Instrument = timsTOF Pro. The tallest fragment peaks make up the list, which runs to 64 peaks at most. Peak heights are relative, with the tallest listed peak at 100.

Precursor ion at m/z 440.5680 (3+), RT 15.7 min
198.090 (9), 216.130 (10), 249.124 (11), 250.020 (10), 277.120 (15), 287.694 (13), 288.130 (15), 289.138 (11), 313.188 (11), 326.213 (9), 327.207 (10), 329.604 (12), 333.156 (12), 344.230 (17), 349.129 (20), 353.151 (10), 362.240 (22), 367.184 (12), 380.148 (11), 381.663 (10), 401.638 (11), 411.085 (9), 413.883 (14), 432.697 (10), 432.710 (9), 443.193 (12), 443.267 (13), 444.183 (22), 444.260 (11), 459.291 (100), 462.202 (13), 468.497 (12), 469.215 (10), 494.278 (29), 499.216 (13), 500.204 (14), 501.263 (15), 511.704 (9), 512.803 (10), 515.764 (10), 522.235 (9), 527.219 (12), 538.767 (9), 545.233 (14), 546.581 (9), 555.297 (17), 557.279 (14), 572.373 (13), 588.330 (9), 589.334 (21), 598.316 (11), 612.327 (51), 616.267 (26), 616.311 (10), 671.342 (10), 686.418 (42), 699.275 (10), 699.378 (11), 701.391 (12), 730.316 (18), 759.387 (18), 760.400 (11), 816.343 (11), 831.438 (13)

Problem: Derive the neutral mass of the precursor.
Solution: 1318.682 Da, which is the difference m/z − 1.00728 multiplied by 3.

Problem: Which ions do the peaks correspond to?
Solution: {"362.240": "y3 +SKK", "459.291": "y4 +P", "572.373": "y5 +L", "686.418": "y6 +N", "494.278": "y9^2+ +ETA", "333.156": "b3 +QGF", "462.202": "b4 +E", "344.230": "y3-H2O", "444.183": "b4-H2O", "545.233": "b5-H2O", "616.267": "b6-H2O", "730.316": "b7-H2O", "313.188": "int(PSK)"}

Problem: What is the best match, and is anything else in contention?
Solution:
1) QGFETANLPSKK, probability 0.99